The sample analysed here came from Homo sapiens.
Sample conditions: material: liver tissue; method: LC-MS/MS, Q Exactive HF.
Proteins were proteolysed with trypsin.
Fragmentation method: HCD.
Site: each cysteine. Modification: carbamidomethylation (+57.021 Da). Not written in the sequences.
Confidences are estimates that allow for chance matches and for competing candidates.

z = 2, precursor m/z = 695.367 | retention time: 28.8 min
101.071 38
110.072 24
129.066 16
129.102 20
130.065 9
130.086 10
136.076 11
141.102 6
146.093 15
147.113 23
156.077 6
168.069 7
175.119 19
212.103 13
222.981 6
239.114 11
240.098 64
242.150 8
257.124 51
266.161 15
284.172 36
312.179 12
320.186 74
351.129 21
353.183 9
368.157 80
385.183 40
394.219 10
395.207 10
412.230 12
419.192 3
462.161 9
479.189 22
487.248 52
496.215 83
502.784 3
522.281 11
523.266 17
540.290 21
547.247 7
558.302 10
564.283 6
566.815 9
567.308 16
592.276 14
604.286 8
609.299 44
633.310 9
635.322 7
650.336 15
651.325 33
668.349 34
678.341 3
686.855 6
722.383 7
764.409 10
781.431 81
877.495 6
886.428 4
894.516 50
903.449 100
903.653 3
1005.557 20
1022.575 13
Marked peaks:
- 147.113: y1
- 284.172: y2
- 412.230: y3
- 540.290: y4
- 668.349: y5
- 781.431: y6
- 894.516: y7
- 1022.575: y8
- 240.098: b2
- 368.157: b3
- 496.215: b4
- 609.299: b5
- 722.383: b6
- 129.102: y1-H2O
- 130.086: y1-NH3
- 266.161: y2-H2O
- 394.219: y3-H2O
- 395.207: y3-NH3
- 522.281: y4-H2O
- 523.266: y4-NH3
- 651.325: y5-NH3
- 764.409: y6-NH3
- 877.495: y7-NH3
- 1005.557: y8-NH3
- 567.308: y9-NH3^2+
- 351.129: b3-NH3
- 479.189: b4-NH3
- 592.276: b5-NH3
- 212.103: a2
- 686.855: precursor-NH3^2+
- 242.150: int(QL)
- 257.124: int(QQ)
- 385.183: int(QQQ)
- 101.071: Imm-Q
- 110.072: Imm-H
Possible sequences:
1) [-17.0265]-QQQQLLQQQHK (low)
2) [-17.0265]-QQQQLIQQQHK (low)
Leucine and isoleucine cannot be told apart here.
Neutral mass: 1388.719 Da